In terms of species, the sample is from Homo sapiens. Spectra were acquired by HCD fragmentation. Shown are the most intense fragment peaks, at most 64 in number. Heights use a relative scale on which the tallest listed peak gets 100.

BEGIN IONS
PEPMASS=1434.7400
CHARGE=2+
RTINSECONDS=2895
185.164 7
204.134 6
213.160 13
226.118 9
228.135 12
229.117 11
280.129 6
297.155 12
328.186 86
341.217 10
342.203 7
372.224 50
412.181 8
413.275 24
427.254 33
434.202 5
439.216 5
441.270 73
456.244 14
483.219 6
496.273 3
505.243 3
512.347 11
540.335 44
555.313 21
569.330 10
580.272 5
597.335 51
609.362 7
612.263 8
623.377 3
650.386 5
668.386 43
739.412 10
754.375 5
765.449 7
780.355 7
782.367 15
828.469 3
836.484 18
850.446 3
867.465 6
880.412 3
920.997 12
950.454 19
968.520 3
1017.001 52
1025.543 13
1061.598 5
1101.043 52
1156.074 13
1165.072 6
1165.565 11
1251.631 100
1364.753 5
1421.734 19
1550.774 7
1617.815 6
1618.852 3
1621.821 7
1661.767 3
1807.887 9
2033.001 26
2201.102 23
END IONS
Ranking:
  VIDLVQPAPGAGEAEGLPEGTQAAGPAPAGK | 0.99
PTMs: none
Formula: C125H202N34O43
Calculated mass: 2867.4665 Da
Error: -0.4 ppm
Share of listed intensity explained: 78%
Backbone bonds with an ion: 20 of 30
Protein match: Proline and serine-rich protein 2 (PROSER2, Q86WR7)
Matched peaks: 204.134 = y2 | 372.224 = y4 | 597.335 = y7 | 739.412 = y9 | 867.465 = y10 | 968.520 = y11 | 1025.543 = y12 | 1251.631 = y14 | 1421.734 = y16 | 1550.774 = y17 | 1621.821 = y18 | 1807.887 = y20 | 2033.001 = y23 | 1017.001 = y23²⁺ | 1101.043 = y25²⁺ | 1165.072 = y26²⁺ | 213.160 = b2 | 328.186 = b3 | 441.270 = b4 | 540.335 = b5 | 765.449 = b7 | 836.484 = b8 | 1061.598 = b11 | 2201.102 = b23 | 850.446 = y10-NH3 | 1156.074 = y26-H2O²⁺ | 650.386 = b6-H2O | 185.164 = a2 | 413.275 = a4 | 512.347 = a5 | 226.118 = internal QP | 228.135 = internal VQ | 229.117 = internal ID | 297.155 = internal QPA | 341.217 = internal LVQ | 342.203 = internal IDL | 412.181 = internal PGAGE | 456.244 = internal DLVQ | 483.219 = internal PGAGEA | 1165.565 = y26²⁺ M+1